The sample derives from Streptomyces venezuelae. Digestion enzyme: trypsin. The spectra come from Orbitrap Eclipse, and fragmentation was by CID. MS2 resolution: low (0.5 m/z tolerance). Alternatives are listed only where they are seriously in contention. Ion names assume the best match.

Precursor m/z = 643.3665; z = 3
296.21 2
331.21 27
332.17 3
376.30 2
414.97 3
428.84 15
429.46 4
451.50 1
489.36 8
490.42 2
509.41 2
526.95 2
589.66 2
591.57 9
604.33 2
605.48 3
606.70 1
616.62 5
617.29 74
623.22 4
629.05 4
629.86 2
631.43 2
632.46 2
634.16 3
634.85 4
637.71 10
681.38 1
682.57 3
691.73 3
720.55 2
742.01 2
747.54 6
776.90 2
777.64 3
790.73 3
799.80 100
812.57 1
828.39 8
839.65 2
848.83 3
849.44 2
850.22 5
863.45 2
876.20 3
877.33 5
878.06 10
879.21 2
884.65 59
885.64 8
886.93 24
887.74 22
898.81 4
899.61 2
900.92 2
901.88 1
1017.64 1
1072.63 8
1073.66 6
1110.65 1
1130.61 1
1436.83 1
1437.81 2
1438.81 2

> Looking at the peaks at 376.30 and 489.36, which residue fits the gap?
A difference of 113.06 is observed; it matches leucine or isoleucine (L/I), residue mass 113.08.

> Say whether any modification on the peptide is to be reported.
Yes, specifically a TMTpro tag on the N-terminus.

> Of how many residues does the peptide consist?
The peptide has 15 residues.

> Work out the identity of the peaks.
331.21: y3 +GVR
747.54: y7
1072.63: y10 +PVE
376.30: b1 +[TMTpro]-A
489.36: b2 +L
428.84: b5 2+ +PNR
526.95: b7 2+ +PV
591.57: b8 2+ +E
742.01: b11 2+ +IST
799.80: b12 2+ +D
617.29: y6-NH3
637.71: precursor-H2O 3+
490.42: b2 M+1
1073.66: y10 M+1

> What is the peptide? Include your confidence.
[TMTpro]-ALPNRPVEISTDGVR
Chance of being right: 99%

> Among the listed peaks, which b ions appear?
b1, b2, b5, b7, b8, b11 and b12.

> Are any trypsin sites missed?
The peptide contains none.

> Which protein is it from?
Beta sliding clamp (DEJ46_19825, A0A5P1ZN92), residues 80 to 94; the same sequence is also encoded elsewhere (other genes: 3).